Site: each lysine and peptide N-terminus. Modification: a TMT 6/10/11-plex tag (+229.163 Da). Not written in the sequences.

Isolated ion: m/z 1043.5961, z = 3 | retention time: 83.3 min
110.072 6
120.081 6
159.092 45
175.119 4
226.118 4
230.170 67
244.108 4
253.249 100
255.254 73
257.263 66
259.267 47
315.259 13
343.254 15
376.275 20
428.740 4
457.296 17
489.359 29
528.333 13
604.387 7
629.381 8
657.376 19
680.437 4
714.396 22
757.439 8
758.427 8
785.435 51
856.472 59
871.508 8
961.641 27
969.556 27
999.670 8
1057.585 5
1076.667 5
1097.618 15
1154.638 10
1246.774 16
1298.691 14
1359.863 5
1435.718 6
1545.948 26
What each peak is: imm(W) = 159.09; tag ion = 230.17; GW internal = 244.11; a1+ = 315.26; b1+ = 343.25; y1+ = 376.28; b2+ = 457.30; y2+ = 489.36; b3+ = 528.33; y3+ = 604.39; a4+ = 629.38; b4+ = 657.38; y8++ = 680.44; b5+ = 714.40; a6+ = 757.44; b6+ = 785.44; b7+ = 856.47; y4+ = 961.64; b8+ = 969.56; y5+ = 1076.67; b9+ = 1097.62; b10+ = 1154.64; y7+ = 1246.77; b12+ = 1298.69; y8+ = 1359.86; y9+ = 1545.95
Candidate peptides: {"INAEGAALQGSGWVWLGLDKDLK": "very high"}
PTMs: only the fixed ones; Precursor error: +0.8 ppm; Matched intensity: 61%; Backbone bonds with an ion: 19 of 22; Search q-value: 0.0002; Species: Pisum sativum

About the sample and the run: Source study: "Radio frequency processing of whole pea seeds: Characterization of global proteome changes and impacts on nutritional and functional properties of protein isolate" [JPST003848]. This one is from Lathyrus oleraceus subsp. oleraceus. Sample details: material: seed protein isolate. Enzyme: trypsin. Instrument: Q Exactive.